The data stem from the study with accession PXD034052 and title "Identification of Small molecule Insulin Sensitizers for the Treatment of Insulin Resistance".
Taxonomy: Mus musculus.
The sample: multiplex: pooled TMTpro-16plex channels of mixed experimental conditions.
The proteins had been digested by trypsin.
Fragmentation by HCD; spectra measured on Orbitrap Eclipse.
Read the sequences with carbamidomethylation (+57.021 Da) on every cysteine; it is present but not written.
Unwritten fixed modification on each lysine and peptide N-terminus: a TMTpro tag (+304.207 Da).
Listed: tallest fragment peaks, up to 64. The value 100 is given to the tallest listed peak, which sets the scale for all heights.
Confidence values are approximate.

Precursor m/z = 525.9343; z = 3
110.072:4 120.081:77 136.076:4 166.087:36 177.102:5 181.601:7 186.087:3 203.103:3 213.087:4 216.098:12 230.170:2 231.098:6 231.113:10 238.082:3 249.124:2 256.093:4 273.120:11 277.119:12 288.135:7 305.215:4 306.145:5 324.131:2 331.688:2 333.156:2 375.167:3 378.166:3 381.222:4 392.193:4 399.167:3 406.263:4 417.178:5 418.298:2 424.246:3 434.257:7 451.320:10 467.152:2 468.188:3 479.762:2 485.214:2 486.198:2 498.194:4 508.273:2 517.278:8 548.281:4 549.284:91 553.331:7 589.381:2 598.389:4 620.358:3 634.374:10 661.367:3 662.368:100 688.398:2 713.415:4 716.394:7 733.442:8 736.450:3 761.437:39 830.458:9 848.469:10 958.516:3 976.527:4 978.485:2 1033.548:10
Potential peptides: {"EDLVSQGFTEF": "99%"}
Modifications: only the fixed ones
Chemical formula: C65[13C]7H107N13[15N]2O24
Calculated monoisotopic mass: 1574.7789 Da
Explained intensity: 79%
Cleavage: one end was not made by the enzyme
Residues whose order the peaks leave open: F8-E10
Fragment annotation: 662.368 = b3, 549.284 = b2, 120.081 = immonium F, 761.437 = b4, 166.087 = y1, 277.119 = y2-H2O, 216.098 = SQ internal, 273.120 = SQG internal, 231.113 = FT-H2O internal, 634.374 = a3, 1033.548 = b7, 848.469 = b5, 830.458 = b5-H2O, 733.442 = a4, 288.135 = GFT-H2O internal, 434.257 = b1, 231.098 = TE internal, 306.145 = GFT internal, 305.215 = tag ion, 976.527 = b6, 406.263 = a1, 213.087 = TE-H2O internal, 958.516 = b6-H2O, 203.103 = TE-CO internal, 186.087 = QG internal, 378.166 = y3-H2O, 249.124 = FT internal, 333.156 = QGF internal